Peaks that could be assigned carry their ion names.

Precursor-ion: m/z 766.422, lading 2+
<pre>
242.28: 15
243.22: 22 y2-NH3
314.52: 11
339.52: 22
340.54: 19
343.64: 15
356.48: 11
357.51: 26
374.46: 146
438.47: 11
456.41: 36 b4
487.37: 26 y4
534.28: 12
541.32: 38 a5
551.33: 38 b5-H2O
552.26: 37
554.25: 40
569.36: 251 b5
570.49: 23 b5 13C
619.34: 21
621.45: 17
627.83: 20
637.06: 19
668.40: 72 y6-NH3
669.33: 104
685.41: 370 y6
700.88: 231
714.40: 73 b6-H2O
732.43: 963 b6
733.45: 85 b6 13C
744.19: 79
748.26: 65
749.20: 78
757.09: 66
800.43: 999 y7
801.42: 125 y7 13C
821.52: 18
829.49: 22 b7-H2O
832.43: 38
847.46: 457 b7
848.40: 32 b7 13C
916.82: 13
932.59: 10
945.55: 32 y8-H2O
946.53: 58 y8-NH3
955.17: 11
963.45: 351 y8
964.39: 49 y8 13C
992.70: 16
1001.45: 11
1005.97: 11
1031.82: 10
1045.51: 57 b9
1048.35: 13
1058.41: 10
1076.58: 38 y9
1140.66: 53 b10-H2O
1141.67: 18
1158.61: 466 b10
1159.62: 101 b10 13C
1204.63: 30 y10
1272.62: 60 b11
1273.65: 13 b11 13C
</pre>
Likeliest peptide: LITQIYDPTINQL [confident, 99%]
Theoretical neutral mass: 1530.8294 Da; Backbone bonds with an ion: 8 of 12; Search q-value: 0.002; Taxon: Synechocystis sp.; Measured neutral mass: 1530.829 Da; Specificity: one end was not made by the enzyme; Stretches of unproven order: L1-T3, P8-T9, Q12-L13

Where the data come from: Taxonomy: Synechocystis sp. PCC 6803. The digest was prepared with trypsin. The instrument in this experiment was LTQ Orbitrap Velos. Fragment masses are of low resolution, good to about 0.5 m/z.